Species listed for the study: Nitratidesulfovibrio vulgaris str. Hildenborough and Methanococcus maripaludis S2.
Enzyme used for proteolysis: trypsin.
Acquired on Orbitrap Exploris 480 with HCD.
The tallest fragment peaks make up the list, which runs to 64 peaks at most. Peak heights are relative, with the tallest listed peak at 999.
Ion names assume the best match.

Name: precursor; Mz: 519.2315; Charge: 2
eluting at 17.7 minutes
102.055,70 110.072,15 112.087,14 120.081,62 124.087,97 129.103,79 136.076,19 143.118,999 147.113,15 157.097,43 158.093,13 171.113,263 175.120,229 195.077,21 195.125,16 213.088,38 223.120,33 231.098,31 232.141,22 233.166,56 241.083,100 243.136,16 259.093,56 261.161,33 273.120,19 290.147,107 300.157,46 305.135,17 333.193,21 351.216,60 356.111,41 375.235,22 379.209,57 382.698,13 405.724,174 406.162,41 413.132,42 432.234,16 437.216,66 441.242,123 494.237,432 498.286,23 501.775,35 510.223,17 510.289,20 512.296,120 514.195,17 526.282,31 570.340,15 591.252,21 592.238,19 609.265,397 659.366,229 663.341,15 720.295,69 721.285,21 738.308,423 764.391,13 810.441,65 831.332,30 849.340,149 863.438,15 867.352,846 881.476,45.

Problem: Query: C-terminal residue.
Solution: Arginine, i.e. R.

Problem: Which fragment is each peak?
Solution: 175.120: y1 | 290.147: y2 | 437.216: y3 | 494.237: y4 | 609.265: y5 | 305.135: y5^2+ | 738.308: y6 | 867.352: y7 | 171.113: b2 | 300.157: b3 | 158.093: y1-17 | 273.120: y2-17 | 591.252: y5-18 | 592.238: y5-17 | 720.295: y6-18 | 721.285: y6-17 | 849.340: y7-18 | 143.118: a2 | 510.223: p-18^2+ | 231.098: int EE-28 | 241.083: int EE-18 | 243.136: int IE | 259.093: int EE | 102.055: Imm-E | 112.087: Imm-R-17 | 120.081: Imm-F

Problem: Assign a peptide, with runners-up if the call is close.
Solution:
1. GIEEDGFDR (prob. 99%)

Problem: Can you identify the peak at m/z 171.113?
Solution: m/z 171.113 is assigned as b2, that is, the first 2 residues (GI), charge 1+.

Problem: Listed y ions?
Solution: y1, y2, y3, y4, y5, y6 and y7.

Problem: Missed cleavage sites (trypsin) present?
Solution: Zero missed sites.

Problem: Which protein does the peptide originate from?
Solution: CBS domain protein (DVU_2516, Q728T6, Nitratidesulfovibrio vulgaris), residues 78 to 86.